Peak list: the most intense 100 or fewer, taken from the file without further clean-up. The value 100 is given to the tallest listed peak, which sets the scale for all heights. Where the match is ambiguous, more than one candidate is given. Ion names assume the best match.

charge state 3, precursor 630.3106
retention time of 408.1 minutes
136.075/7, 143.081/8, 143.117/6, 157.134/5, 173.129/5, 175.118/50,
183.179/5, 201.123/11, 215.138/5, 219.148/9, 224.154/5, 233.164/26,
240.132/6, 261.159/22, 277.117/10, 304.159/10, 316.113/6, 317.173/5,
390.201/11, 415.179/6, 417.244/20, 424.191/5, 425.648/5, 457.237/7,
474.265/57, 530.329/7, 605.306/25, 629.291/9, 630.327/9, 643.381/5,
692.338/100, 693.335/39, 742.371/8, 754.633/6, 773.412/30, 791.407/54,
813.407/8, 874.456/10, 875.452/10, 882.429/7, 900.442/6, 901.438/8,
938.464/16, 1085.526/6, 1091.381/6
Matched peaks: y1 (175.118) | y2 (304.159) | y3 (417.244) | y4 (474.265) | y5 (605.306) | y6 (692.338) | y7 (791.407) | y8 (938.464) | b2 (261.159) | b3 (390.201) | y4-NH3 (457.237) | a2 (233.164) | internal FE (277.117) | internal ADE (316.113) | internal EVAD (415.179) | y6 M+1 (693.335)
Call: IFEVADEFFVSMGLER [very strong]
Modified residues: none | Elemental formula: C87H129N19O26S | Calculated mass: 1887.9077 Da | Bonds covered: 10 of 15 | Source protein: Angiotensin-converting enzyme (TRIADDRAFT_37492, B3RUA8) | Order not shown by the fragments: I1-F2, V4-F8
Likely interfering peptide: DLRDEIASLTNELLER (3+), giving y4 (530.329) | b5 (629.291) | b6 (742.371) | y6 (773.412) | b7 (813.407) | y7 (874.456) | b8 (900.442)

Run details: The material is from Trichoplax sp. H2. Proteins were proteolysed with trypsin. Instrument = Q Exactive; fragmentation = HCD.